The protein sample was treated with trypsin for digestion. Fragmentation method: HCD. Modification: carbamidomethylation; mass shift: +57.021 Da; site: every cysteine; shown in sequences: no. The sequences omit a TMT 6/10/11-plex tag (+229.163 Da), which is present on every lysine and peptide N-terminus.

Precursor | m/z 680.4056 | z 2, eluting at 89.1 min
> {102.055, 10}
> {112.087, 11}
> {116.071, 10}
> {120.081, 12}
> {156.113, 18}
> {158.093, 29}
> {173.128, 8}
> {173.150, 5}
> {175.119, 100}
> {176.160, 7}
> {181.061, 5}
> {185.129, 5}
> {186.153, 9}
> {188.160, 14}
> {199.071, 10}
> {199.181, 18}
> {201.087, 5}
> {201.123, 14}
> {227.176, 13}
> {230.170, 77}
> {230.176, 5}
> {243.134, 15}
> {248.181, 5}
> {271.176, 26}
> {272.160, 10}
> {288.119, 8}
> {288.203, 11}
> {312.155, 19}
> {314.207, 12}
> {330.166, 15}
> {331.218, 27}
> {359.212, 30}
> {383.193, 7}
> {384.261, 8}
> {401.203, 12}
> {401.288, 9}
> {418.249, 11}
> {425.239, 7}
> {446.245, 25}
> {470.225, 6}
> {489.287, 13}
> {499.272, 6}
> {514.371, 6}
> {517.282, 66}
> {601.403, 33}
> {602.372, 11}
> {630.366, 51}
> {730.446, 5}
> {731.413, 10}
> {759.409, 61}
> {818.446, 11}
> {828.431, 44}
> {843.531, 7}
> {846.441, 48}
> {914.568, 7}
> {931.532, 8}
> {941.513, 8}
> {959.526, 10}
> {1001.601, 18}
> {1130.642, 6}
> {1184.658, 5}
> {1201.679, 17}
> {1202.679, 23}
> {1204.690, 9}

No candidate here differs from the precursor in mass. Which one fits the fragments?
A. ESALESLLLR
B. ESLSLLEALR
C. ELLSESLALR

It is A, ESALESLLLR. Matching the b and y ions to the spectrum gives 16 for A, 6 for B and 4 for C.

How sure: 99%
Assignments: 102.06 -> immonium E, 112.09 -> immonium R-NH3, 158.09 -> y1-NH3, 173.13 -> internal SL-CO, 175.12 -> y1, 185.13 -> internal AL, 199.18 -> internal LL-CO, 201.12 -> internal SL, 227.18 -> internal LL, 230.17 -> whole tag, 243.13 -> internal LE, 271.18 -> y2-NH3, 272.16 -> internal SAL, 288.20 -> y2, 312.16 -> internal LES-H2O, 314.21 -> internal SLL, 330.17 -> internal LES, 331.22 -> a1, 359.21 -> b1, 384.26 -> y3-NH3, 401.20 -> internal SALE, 401.29 -> y3, 418.25 -> a2, 446.25 -> b2, 489.29 -> a3, 499.27 -> b3-H2O, 514.37 -> y4, 517.28 -> b3, 601.40 -> y5, 602.37 -> a4, 630.37 -> b4, 730.45 -> y6, 731.41 -> a5, 759.41 -> b5, 818.45 -> a6, 828.43 -> b6-H2O, 843.53 -> y7, 846.44 -> b6, 914.57 -> y8, 931.53 -> a7, 941.51 -> b7-H2O, 959.53 -> b7, 1001.60 -> y9